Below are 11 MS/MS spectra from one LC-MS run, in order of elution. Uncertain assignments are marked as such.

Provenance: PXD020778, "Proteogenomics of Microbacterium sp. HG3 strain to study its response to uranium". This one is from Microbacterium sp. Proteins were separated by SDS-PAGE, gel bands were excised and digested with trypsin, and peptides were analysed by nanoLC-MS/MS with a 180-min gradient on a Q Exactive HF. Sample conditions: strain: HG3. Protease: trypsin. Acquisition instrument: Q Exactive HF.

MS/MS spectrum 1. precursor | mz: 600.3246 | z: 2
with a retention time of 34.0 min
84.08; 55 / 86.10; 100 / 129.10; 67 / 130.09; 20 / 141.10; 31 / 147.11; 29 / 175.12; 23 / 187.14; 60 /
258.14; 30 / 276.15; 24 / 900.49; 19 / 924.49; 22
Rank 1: LWERLPEEK, probability 90%
Protein: FHA domain-containing protein (MLI01_16200, A0A4Y4B4H0)
Residues: 34-42
Ions assigned: immonium L/I = 86.10, y(1)-H2O = 129.10, immonium K-NH3 = 84.08, y(2)-H2O = 258.14, y(1) = 147.11, y(2) = 276.15, b(7) = 924.49, y(1)-NH3 = 130.09, y(7) = 900.49

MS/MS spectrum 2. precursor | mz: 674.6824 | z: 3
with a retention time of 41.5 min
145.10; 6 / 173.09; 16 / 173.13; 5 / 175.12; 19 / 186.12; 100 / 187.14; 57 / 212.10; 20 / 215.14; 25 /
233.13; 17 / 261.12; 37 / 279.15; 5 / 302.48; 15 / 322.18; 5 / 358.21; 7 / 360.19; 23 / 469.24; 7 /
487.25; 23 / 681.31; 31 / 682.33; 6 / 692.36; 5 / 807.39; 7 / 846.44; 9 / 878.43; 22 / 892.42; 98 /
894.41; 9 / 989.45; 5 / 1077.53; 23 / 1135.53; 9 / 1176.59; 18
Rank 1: ATGKEPYVVGKPNPMMFR, probability 99%
Ions assigned: internal GK = 186.12, y(7) = 892.42, internal PY = 261.12, y(5) = 681.31, internal PYV = 360.19, b(5) = 487.25, y(9) = 1077.53, b(3)-H2O = 212.10, y(1) = 175.12, y(10) = 1176.59, internal PY-CO = 233.13, b(2) = 173.09, b(8) = 846.44, b(4) = 358.21, b(5)-H2O = 469.24, a(2) = 145.10, y(2) = 322.18
Further peaks fit a co-eluting peptide: TLEQADVDMTVK (2+, m/z 675.33): b(2) = 215.14, y(6) = 692.36, y(7) = 807.39, y(8) = 878.43, y(10) = 1135.53

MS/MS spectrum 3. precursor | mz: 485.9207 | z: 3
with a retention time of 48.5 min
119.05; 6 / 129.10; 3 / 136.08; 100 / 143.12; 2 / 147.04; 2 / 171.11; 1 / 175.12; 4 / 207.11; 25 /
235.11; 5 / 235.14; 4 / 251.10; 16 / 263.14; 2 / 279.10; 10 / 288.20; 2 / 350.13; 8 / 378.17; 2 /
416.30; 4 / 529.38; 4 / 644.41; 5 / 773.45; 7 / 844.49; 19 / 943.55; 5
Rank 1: YADYVAEDIKIR, probability 99%
Protein: 30S ribosomal protein S3 (rpsC, A0ACD4B4N2)
Residues: 33-44
Ions assigned: immonium Y = 136.08, a(2) = 207.11, y(7) = 844.49, internal DY-CO = 251.10, internal DY = 279.10, b(3) = 350.13, y(6) = 773.45, b(2) = 235.11, y(8) = 943.55, y(5) = 644.41, y(1) = 175.12, internal YV-CO = 235.14, y(4) = 529.38, y(3) = 416.30, internal VA-CO = 143.12, y(2) = 288.20, internal DYV = 378.17, internal YV = 263.14, internal VA = 171.11

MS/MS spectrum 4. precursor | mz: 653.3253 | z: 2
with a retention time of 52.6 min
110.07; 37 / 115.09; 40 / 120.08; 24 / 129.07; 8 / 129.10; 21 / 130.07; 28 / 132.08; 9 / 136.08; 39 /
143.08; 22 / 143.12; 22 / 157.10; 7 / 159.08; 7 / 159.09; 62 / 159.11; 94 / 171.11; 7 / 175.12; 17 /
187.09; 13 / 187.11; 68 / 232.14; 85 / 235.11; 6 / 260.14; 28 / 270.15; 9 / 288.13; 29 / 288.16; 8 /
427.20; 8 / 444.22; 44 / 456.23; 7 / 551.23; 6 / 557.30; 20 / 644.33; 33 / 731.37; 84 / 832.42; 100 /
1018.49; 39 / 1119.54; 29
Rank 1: SVTWTSSLPDGR, probability 99%
Ions assigned: y(8) = 832.42, a(2) = 159.11, y(2) = 232.14, y(7) = 731.37, b(2) = 187.11, immonium W = 159.09, y(4) = 444.22, y(9) = 1018.49, y(6) = 644.33, internal TW = 288.13, y(10) = 1119.54, internal TW-CO = 260.14, y(5) = 557.30, y(1) = 175.12, b(3)-H2O = 270.15, y(4)-NH3 = 427.20, b(4)-H2O = 456.23

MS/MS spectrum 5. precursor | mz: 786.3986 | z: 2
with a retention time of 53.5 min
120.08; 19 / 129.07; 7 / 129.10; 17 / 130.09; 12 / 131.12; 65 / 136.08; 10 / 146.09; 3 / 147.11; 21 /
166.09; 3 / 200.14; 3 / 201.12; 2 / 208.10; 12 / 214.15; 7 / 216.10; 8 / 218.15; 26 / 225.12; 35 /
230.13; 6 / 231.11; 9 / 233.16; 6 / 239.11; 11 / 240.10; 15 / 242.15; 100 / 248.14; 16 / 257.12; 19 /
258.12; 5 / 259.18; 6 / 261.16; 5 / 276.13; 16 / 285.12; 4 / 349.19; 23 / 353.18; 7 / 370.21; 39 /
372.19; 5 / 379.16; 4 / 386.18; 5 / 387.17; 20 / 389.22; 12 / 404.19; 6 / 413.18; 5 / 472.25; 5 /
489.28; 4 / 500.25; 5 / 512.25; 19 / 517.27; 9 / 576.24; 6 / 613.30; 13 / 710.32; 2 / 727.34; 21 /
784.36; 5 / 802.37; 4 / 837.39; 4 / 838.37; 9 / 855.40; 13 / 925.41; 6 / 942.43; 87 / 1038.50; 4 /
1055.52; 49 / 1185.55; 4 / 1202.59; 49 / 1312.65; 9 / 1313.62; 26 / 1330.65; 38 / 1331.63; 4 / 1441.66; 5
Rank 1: IQQFLSQNTYMAK, probability 99%
Ions assigned: b(2) = 242.15, y(8) = 942.43, y(9) = 1055.52, y(10) = 1202.59, b(3) = 370.21, y(11) = 1330.65, b(2)-NH3 = 225.12, y(2) = 218.15, y(11)-NH3 = 1313.62, y(3) = 349.19, y(1) = 147.11, y(6) = 727.34, y(4) = 512.25, internal QQ = 257.12, immonium F = 120.08, y(1)-H2O = 129.10, internal QF = 276.13, internal QF-CO = 248.14, y(7) = 855.40, y(5) = 613.30, y(1)-NH3 = 130.09, internal QFL = 389.22, immonium Y = 136.08, y(11)-H2O = 1312.65, y(7)-NH3 = 838.37, b(4) = 517.27, internal SQ = 216.10, a(2) = 214.15, b(3)-NH3 = 353.18, internal QQF = 404.19, internal FL-CO = 233.16, y(8)-NH3 = 925.41, internal FL = 261.16, b(4)-NH3 = 500.25, a(4) = 489.28, y(7)-H2O = 837.39, internal NTY = 379.16, y(9)-NH3 = 1038.50, y(2)-H2O = 200.14, y(2)-NH3 = 201.12, y(6)-NH3 = 710.32

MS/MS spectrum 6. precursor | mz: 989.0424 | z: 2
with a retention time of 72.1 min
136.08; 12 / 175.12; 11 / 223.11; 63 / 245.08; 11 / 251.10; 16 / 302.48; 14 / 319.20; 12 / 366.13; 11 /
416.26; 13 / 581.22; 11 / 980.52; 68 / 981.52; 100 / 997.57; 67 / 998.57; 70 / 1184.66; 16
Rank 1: RLAEPAQVDPELLEQLR, probability 60%; none of these, probability 40%
Ions assigned: y(8) isotope = 998.57, b(9) = 980.52, y(8) = 997.57, y(3) = 416.26, y(1) = 175.12

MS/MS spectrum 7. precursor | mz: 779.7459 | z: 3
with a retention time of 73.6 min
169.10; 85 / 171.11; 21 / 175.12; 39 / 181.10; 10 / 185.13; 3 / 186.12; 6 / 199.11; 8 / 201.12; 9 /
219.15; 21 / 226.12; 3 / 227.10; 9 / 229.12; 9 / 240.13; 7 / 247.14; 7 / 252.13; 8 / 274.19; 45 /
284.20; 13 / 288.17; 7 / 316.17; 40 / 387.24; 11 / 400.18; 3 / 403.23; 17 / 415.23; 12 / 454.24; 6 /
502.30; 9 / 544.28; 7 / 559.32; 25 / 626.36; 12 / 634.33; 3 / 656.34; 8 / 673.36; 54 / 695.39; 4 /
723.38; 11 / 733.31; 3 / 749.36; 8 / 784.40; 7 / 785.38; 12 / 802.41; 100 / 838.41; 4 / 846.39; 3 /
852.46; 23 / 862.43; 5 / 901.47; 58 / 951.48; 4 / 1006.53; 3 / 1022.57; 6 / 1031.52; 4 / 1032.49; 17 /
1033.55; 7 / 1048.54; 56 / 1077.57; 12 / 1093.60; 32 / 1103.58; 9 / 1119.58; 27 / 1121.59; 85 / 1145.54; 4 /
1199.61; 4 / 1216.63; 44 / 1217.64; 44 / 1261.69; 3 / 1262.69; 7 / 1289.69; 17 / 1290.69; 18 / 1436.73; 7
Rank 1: GLLDARPEPTAPAFVENGVEVR, probability 99%
Protein: Glucose-6-phosphate isomerase (PWF71_07310, A0AAJ5VDY1)
Residues: 368-389
Ions assigned: y(7) = 802.41, b(11) = 1121.59, internal AP = 169.10, y(8) = 901.47, y(9) = 1048.54, y(6) = 673.36, y(2) = 274.19, y(11) isotope = 1217.64, y(11) = 1216.63, internal PAF = 316.17, y(1) = 175.12, a(11) = 1093.60, y(10) = 1119.58, y(5) = 559.32, b(8) = 852.46, b(2) = 171.11, internal FV-CO = 219.15, b(13) isotope = 1290.69, y(3) = 403.23, b(13) = 1289.69, b(3) = 284.20, internal PAFV = 415.23, y(7)-NH3 = 785.38, b(6) = 626.36, internal PT-H2O = 181.10, b(11)-H2O = 1103.58, internal LD = 229.12, internal LD-CO = 201.12, y(4) = 502.30, internal PE = 227.10, internal PT = 199.11, y(6)-NH3 = 656.34, y(7)-H2O = 784.40, internal FV = 247.14, internal PAFVE = 544.28, internal APA = 240.13, internal ARPE = 454.24, y(9)-NH3 = 1031.52, y(11)-NH3 = 1199.61, internal VENG = 400.18, a(13) = 1261.69

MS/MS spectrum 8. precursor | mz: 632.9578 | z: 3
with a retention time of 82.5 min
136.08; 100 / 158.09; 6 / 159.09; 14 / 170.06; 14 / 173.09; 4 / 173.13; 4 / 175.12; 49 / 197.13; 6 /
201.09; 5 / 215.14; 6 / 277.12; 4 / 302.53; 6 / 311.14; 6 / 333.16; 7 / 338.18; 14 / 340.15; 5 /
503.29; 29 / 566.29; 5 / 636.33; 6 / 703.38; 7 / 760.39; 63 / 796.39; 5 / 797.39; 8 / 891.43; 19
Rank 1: FGQYFEAYMGAESIQR, probability 90%
Protein: DNA-directed RNA polymerase subunit beta' (rpoC, A0AAJ5VCT3)
Residues: 248-263
Ions assigned: immonium Y = 136.08, y(7) = 760.39, y(1) = 175.12, y(4) = 503.29, y(8) = 891.43, b(3) = 333.16, y(6) = 703.38, y(1)-NH3 = 158.09, internal YF = 311.14, internal EA = 201.09, internal FE = 277.12, internal EA-CO = 173.09

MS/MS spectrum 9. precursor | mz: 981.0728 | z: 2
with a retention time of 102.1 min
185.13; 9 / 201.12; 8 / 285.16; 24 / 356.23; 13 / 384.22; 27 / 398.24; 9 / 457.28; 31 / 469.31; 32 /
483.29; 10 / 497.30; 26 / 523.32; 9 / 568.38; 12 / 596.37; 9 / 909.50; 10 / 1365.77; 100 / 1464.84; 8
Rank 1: VLGGGIVPGAAILLSGEPGVGK, probability 60%; none of these, probability 40%
Ions assigned: y(15) = 1365.77, a(6) = 469.31, y(5) = 457.28, b(5) = 384.22, b(6) = 497.30, internal LGGG = 285.16, a(7) = 568.38, b(7) = 596.37, internal PGAAIL = 523.32, internal AI = 185.13, y(16) = 1464.84, internal LS = 201.12

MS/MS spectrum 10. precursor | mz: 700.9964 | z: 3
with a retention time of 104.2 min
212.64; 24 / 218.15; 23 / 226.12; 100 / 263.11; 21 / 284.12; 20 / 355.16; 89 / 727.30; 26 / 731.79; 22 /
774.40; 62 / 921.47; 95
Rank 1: DDNPEGVPQEVFDGIEAAAK, probability 60%; none of these, probability 40%
Ions assigned: internal PQ = 226.12, y(9) = 921.47, internal PQE = 355.16, y(8) = 774.40, b(7) = 727.30, y(2) = 218.15, internal PEG = 284.12

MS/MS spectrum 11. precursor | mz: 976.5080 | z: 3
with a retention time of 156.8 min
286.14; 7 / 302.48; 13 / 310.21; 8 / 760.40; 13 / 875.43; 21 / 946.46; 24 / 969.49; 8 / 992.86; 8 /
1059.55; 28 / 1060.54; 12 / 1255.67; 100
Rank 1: VADLEAIEQIADAYGIPVLADAAESLGGR, probability 90%
Ions assigned: y(13) = 1255.67, y(11) = 1059.55, y(10) = 946.46, y(9) = 875.43, y(8) = 760.40, internal IPV = 310.21, b(9) = 969.49, b(3) = 286.14